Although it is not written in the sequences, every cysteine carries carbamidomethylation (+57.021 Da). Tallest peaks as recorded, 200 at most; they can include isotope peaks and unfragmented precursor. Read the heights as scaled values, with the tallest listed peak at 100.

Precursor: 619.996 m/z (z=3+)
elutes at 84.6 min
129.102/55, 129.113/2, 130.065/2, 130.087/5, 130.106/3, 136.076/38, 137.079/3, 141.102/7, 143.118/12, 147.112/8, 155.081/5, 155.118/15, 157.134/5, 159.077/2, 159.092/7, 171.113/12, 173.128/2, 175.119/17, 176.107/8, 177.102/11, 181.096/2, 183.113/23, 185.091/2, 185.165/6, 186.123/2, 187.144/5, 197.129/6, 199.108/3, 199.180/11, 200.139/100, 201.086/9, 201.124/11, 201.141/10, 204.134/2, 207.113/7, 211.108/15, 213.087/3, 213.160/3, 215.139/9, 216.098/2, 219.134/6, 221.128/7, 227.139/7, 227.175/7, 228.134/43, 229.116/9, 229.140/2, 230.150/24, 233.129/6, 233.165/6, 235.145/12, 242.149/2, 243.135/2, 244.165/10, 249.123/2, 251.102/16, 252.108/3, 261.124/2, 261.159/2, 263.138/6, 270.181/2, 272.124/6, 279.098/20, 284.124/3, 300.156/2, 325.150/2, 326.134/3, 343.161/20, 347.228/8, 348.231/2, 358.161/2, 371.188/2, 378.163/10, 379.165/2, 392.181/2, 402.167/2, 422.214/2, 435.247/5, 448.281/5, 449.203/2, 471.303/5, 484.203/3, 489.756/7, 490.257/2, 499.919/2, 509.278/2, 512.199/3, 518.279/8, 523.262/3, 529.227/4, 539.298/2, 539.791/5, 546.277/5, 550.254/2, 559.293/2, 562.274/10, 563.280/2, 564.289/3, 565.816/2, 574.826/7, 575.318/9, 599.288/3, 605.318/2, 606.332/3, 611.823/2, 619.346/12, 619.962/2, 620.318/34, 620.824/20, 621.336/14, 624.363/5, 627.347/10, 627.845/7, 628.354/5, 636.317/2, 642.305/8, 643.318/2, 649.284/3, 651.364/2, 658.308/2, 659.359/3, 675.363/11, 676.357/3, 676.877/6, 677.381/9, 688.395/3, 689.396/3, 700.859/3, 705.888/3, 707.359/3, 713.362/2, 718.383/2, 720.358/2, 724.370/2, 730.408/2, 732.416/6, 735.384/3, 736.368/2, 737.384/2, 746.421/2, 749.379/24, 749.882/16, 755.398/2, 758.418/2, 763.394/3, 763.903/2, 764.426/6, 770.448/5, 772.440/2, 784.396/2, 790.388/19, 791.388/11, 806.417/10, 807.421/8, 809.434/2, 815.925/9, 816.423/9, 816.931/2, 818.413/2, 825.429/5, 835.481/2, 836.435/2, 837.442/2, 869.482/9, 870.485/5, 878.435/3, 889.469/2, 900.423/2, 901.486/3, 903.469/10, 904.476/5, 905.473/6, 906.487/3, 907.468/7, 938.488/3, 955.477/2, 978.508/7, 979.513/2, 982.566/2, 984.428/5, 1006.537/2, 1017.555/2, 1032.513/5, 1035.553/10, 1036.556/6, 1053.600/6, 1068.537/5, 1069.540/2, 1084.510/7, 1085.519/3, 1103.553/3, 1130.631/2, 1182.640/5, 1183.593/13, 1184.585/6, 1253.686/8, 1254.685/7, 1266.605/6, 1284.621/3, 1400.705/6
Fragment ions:
219.13,y2
347.23,y3
448.28,y4
732.42,y7
869.48,y8
435.25,y8++
982.57,y9
1053.60,y10
1182.64,y11
1253.69,y12
627.35,y12++
676.88,y13++
758.42,y14++
815.93,y15++
228.13,b2
343.16,b3
201.12,y2-H2O
211.11,b2-NH3
325.15,b3-H2O
326.13,b3-NH3
200.14,a2
272.12,internal AEA
300.16,internal VAE
378.16,internal DYV
392.18,internal LDY
422.21,internal HNAV
449.20,internal DYVA
136.08,Imm-Y
137.08,Imm-Y isotope
201.14,a2 isotope
348.23,y3 isotope
379.17,internal DYV isotope
627.85,y12++ isotope
677.38,y13++ isotope
816.42,y15++ isotope
816.93,y15++ 2nd isotope
870.49,y8 isotope
1254.69,y12 isotope
Best hit: NLDYVAEAIHNAVTKLS
Confidence: very high
Could also be: none
Chemical formula: C82H132N22O27; Explained intensity: 29%; Bonds covered: 12 of 16; Species: Nasonia vitripennis; Measured neutral mass: 1856.966 Da; Residues whose order the peaks leave open: N1-L2, N11-V13, L16-S17

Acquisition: This sample is of Nasonia vitripennis origin. Enzyme: trypsin. The peptides were measured on Q Exactive HF.